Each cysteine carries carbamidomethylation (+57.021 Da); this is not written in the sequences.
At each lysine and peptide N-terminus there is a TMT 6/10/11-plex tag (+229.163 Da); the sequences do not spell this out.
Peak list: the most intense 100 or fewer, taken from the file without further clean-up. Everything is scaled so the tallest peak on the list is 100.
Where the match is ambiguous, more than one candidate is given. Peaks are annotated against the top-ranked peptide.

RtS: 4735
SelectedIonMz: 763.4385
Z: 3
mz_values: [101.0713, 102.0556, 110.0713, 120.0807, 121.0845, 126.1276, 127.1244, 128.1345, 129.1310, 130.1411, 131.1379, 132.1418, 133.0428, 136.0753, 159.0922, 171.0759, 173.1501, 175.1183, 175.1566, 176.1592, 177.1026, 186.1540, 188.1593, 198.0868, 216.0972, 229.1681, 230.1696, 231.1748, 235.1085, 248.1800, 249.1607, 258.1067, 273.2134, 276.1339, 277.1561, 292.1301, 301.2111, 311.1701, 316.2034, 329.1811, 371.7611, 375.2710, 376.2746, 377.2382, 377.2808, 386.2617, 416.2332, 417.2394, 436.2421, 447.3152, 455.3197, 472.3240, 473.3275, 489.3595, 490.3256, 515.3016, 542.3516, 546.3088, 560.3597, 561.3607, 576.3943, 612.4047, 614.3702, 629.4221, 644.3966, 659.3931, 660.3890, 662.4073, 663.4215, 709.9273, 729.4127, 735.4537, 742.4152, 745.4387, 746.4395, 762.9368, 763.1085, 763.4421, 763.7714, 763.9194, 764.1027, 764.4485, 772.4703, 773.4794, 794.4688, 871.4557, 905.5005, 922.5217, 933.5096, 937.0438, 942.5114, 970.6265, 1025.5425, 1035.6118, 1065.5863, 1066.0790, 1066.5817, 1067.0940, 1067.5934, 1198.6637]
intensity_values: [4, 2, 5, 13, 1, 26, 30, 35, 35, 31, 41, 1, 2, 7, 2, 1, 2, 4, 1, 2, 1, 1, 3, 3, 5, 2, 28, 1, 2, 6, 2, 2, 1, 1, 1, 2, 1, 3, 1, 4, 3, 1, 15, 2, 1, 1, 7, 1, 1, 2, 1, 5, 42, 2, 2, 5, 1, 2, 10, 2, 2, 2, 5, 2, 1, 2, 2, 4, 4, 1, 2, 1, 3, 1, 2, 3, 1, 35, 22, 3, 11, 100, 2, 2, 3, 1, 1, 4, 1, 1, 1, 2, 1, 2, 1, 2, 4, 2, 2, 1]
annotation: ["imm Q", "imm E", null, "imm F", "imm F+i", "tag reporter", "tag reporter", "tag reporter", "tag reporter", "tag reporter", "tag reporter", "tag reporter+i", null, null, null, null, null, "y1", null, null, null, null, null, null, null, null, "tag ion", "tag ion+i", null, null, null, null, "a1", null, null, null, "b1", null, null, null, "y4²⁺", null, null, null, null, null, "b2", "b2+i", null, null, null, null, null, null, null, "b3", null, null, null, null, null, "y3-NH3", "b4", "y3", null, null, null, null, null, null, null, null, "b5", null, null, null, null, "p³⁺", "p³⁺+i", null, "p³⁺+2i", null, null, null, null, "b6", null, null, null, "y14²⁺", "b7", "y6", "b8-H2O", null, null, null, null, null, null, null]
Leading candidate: ADVVQEATFQVELPKR
Confidence: high
PTMs: only the fixed ones
Formula: C97[13C]8H172N24[15N]2O30
Monoisotopic mass: 2287.2942 Da
Error: -0.2 ppm
Backbone bonds with an ion: 11 of 15
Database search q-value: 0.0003
From protein: Inter-alpha-trypsin inhibitor heavy chain 4 (ITIH4, A0ABI7XZM6)
Residues: 116-131
Protein's organism: Felis catus
Precursor neutral mass: 2287.294 Da

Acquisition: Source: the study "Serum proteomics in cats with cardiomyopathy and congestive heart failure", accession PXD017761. Sample source (organism): Felis catus. Sample conditions: material: serum. For digestion, trypsin was used. The mass spectrometer used for acquisition was Q Exactive.